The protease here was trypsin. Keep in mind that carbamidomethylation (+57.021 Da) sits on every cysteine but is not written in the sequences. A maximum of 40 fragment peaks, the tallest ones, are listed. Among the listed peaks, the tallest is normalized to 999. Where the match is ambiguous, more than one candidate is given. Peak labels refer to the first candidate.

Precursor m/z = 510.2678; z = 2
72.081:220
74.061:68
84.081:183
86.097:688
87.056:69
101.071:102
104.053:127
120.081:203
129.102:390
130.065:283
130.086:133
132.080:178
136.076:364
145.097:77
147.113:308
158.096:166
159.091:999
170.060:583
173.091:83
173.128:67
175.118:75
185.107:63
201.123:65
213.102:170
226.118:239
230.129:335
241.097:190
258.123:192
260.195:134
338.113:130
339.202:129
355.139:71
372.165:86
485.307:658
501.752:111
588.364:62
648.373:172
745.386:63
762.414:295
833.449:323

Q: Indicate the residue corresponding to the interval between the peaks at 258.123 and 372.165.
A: Delta = 114.042; match: asparagine (N) (residue mass 114.043).

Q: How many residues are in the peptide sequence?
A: 8 amino acid residues.

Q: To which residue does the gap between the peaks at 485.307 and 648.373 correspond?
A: The gap comes to 163.066. The residue that fits is tyrosine (Y), residue mass 163.063.

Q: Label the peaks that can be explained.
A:
ion	m/z
y(1)	147.113
y(2)	260.195
y(4)	485.307
y(5)	648.373
y(6)	762.414
y(7)	833.449
b(2)	258.123
b(3)	372.165
y(1)-H2O	129.102
y(1)-NH3	130.086
y(6)-NH3	745.386
b(3)-NH3	355.139
a(2)	230.129
precursor-NH3++	501.752
internal-PQ	226.118
internal-PQI	339.202
imm. K-NH3	84.081
imm. L/I	86.097
imm. N	87.056
imm. Q	101.071
imm. Y	136.076
imm. W	159.091

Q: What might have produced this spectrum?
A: WANYPQIK
ID confidence: confident